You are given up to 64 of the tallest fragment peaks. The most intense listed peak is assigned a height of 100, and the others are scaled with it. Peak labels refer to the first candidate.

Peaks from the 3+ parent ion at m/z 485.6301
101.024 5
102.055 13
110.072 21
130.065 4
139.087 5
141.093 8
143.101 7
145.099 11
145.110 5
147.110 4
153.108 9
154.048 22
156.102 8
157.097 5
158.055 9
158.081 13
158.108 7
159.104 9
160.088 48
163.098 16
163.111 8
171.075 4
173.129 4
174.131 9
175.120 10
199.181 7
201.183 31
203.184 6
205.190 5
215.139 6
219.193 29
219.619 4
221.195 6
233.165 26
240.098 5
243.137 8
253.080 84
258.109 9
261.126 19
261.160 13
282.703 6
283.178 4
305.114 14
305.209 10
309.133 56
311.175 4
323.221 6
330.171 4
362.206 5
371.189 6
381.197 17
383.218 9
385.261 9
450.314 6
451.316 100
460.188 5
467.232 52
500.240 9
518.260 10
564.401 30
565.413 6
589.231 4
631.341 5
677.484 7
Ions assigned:
  451.316 y1
  564.401 y2
  282.703 y2²⁺
  677.484 y3
  261.160 b2
  362.206 b3
  518.260 b5-H2O
  631.341 b6-H2O
  233.165 a2
  102.055 imm. E
Potential peptides:
#1 FITSSIELLK(itraq8) | near certain, 99%
Molecular formula: C61[13C]7H115N14[15N]O19 | Calculated mass: 1453.8699 Da | Precursor error: -1.0 ppm | Matched intensity: 24% | Bonds covered: 5 of 9 | Precursor neutral mass: 1453.868 Da | Order taken from the database: F1-I2, S4-E7

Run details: In terms of species, the sample is from Penaeus vannamei. The sample: material: hepatopancreas; treatment: white spot syndrome virus infection; time: 12 h post infection. Cleavage enzyme: trypsin. The mass spectrometer used for acquisition was Q Exactive HF.